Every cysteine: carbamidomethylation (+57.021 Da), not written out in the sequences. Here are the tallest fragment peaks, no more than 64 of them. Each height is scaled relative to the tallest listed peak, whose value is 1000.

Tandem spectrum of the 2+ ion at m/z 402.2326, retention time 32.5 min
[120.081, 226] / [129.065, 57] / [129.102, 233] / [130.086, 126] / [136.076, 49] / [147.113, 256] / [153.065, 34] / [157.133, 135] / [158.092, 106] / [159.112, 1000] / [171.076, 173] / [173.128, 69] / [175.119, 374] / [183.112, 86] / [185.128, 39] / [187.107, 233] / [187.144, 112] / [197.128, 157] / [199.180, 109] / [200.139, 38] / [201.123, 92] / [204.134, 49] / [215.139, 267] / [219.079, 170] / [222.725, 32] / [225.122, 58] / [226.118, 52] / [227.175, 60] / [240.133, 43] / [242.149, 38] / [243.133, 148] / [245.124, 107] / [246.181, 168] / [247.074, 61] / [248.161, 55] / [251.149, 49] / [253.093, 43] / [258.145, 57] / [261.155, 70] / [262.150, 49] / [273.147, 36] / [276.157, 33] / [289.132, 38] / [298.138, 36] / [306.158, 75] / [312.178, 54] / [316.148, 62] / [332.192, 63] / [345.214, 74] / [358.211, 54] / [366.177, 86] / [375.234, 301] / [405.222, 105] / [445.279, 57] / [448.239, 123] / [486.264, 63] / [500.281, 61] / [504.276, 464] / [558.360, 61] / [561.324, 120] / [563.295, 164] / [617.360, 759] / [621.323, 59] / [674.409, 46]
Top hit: SVIELSR (confidence 0.60) or SVIEISR (confidence 0.35)
Assigned peaks (best match):
[120.081, 226] unassigned / [129.065, 57] unassigned / [129.102, 233] unassigned / [130.086, 126] unassigned / [136.076, 49] unassigned / [147.113, 256] unassigned / [153.065, 34] unassigned / [157.133, 135] unassigned / [158.092, 106] y1-NH3 / [159.112, 1000] a2 / [171.076, 173] unassigned / [173.128, 69] int LS-CO / [175.119, 374] y1 / [183.112, 86] int LS-H2O / [185.128, 39] unassigned / [187.107, 233] b2 / [187.144, 112] unassigned / [197.128, 157] unassigned / [199.180, 109] unassigned / [200.139, 38] unassigned / [201.123, 92] int LS / [204.134, 49] unassigned / [215.139, 267] int IE-CO / [219.079, 170] unassigned / [222.725, 32] unassigned / [225.122, 58] int IE-H2O / [226.118, 52] unassigned / [227.175, 60] unassigned / [240.133, 43] unassigned / [242.149, 38] unassigned / [243.133, 148] int IE / [245.124, 107] y2-NH3 / [246.181, 168] unassigned / [247.074, 61] unassigned / [248.161, 55] unassigned / [251.149, 49] unassigned / [253.093, 43] unassigned / [258.145, 57] unassigned / [261.155, 70] unassigned / [262.150, 49] y2 / [273.147, 36] unassigned / [276.157, 33] unassigned / [289.132, 38] unassigned / [298.138, 36] unassigned / [306.158, 75] unassigned / [312.178, 54] unassigned / [316.148, 62] unassigned / [332.192, 63] unassigned / [345.214, 74] unassigned / [358.211, 54] y3-NH3 / [366.177, 86] unassigned / [375.234, 301] y3 / [405.222, 105] unassigned / [445.279, 57] unassigned / [448.239, 123] unassigned / [486.264, 63] y4-H2O / [500.281, 61] unassigned / [504.276, 464] y4 / [558.360, 61] unassigned / [561.324, 120] unassigned / [563.295, 164] unassigned / [617.360, 759] y5 / [621.323, 59] unassigned / [674.409, 46] unassigned

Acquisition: The sample was prepared from Mus musculus. Conditions of this sample: material: male germ cells; time: round spermatids; fraction: fraction 1. The digesting enzyme was trypsin. MS2 spectra: HCD, acquired on Q Exactive HF.